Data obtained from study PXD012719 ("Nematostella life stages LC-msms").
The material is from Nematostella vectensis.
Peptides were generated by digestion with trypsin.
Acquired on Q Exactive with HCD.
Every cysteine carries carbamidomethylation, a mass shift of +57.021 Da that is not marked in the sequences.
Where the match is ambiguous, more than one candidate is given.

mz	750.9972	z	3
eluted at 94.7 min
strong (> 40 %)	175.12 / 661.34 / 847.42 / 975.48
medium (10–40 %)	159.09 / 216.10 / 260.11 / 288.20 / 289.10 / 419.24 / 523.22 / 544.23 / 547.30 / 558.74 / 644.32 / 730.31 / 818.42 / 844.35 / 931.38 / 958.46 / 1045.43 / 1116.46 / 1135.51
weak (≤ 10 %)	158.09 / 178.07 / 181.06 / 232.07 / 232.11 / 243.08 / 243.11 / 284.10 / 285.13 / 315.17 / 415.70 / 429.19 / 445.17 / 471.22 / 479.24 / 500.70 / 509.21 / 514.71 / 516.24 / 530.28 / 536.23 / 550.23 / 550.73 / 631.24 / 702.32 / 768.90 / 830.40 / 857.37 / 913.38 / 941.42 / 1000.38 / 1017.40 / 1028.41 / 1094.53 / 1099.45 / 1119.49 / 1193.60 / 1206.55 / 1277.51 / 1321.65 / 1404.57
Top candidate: no confident match
Observed mass: 2249.970 Da